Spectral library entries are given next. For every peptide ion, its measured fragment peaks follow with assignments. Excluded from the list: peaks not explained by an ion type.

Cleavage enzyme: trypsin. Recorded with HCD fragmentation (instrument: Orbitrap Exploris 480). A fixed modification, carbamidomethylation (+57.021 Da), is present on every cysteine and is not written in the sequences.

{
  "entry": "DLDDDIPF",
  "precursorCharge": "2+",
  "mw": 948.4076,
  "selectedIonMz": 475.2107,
  "mz": [120.081,166.087,201.123,229.118,263.138,344.143,346.085,459.173,574.199],
  "abundance": [0.21,0.08,0.59,0.20,1.00,0.09,0.17,0.07,0.16],
  "assignment": ["immonium F","y1","a2","b2","y2","b3","DDD internal","b4","b5"]
}
Confidence: 0.99

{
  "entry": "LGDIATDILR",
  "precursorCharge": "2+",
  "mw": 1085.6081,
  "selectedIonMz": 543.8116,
  "mz": [143.118,171.113,175.119,271.176,286.140,357.177,401.287,516.317,617.361,670.387,688.399,801.488,916.508,973.532],
  "abundance": [0.28,0.32,0.34,0.18,0.68,0.09,0.11,0.07,0.57,0.22,1.00,0.25,0.23,0.49],
  "assignment": ["a2","b2","y1","y2-NH3","b3","GDIA internal","y3","y4","y5","y6-H2O","y6","y7","y8","y9"]
}
Confidence: 0.99

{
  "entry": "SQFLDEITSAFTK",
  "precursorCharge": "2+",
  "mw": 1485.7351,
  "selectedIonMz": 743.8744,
  "mz": [101.071,102.055,120.081,129.102,130.086,147.113,216.098,363.166,407.192,654.344,767.427,1011.501,1124.586,1271.655],
  "abundance": [0.15,0.19,0.70,0.38,0.16,0.43,1.00,0.38,0.26,0.24,0.16,0.61,0.36,0.44],
  "assignment": ["immonium Q","immonium E","immonium F","y1-H2O","y1-NH3","y1","b2","b3","TSAF internal","y6","y7","y9","y10","y11"]
}
Confidence: 0.99